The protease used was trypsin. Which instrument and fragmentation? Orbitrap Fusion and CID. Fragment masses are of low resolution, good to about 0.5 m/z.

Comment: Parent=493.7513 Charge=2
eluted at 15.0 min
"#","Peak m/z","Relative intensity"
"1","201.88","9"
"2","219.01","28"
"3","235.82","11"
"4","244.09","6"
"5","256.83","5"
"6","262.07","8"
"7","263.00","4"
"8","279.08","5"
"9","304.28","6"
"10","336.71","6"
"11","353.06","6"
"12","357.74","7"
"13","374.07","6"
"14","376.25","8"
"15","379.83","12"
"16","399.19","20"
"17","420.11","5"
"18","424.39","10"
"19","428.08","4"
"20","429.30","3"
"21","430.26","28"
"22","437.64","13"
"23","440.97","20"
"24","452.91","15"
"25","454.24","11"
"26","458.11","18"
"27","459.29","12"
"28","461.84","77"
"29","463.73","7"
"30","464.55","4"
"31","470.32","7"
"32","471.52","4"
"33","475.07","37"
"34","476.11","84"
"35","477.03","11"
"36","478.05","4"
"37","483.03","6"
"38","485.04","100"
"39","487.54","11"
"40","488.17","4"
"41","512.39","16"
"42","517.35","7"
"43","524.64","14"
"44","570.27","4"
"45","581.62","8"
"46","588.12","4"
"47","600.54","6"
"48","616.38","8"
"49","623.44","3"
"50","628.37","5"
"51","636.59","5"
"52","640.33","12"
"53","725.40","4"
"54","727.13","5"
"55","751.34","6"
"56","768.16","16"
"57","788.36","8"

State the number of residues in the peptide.
Its length is 8 residues.

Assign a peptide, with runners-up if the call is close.
AM(+15.99)QQLHSR
Match confidence: high, 99%

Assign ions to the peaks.
b2+ (219.01), y2-H2O+ (244.09), y2+ (262.07), y3+ (399.19), b4-NH3+ (458.11), b4+ (475.07), prec-H2O++ (485.04), b5-H2O+ (570.27), b5+ (588.12), y5+ (640.33), b6+ (725.40), y6-NH3+ (751.34)